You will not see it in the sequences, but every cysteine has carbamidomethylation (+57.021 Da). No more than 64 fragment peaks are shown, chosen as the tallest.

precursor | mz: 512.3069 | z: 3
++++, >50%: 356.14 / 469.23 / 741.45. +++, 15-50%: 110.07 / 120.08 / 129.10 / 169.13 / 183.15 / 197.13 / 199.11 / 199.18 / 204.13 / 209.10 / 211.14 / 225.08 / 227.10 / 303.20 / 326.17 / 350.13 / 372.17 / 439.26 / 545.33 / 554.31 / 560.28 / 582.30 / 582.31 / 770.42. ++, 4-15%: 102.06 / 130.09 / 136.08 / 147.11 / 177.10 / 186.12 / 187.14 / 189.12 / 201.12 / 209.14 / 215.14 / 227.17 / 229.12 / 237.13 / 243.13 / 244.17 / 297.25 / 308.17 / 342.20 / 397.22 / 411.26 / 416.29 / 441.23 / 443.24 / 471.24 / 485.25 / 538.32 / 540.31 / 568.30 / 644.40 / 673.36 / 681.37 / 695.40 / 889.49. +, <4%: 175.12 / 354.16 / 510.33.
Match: LIPEELVPVEIVGK
Conf.: 0.99
Chemical formula: C72H123N15O21 | Calculated mass: 1533.9018 Da | Matched intensity: 48% | Bonds covered: 10 of 13 | Neutral mass: 1533.899 Da | Stretches of unproven order: P3-E5
Annotated peaks:
| m/z | ion |
|---|---|
| 102.06 | imm(E) |
| 129.10 | y1-H2O |
| 130.09 | y1-NH3 |
| 147.11 | y1 |
| 186.12 | y2-H2O |
| 199.18 | a2 |
| 204.13 | y2 |
| 227.17 | b2 |
| 303.20 | y3 |
| 326.17 | internal PVE |
| 342.20 | internal ELV |
| 356.14 | internal PEE |
| 416.29 | y4 |
| 439.26 | internal ELVP |
| 469.23 | internal IPEE |
| 538.32 | internal PVEIV |
| 545.33 | y5 |
| 568.30 | internal PEELV |
| 582.31 | b5 |
| 644.40 | y6 |
| 695.40 | b6 |
| 741.45 | y7 |

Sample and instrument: The protein sample was treated with trypsin for digestion. The instrument in this experiment was Q Exactive. Processing: isotope clusters collapsed and converted to charge 1; other peaks left as measured.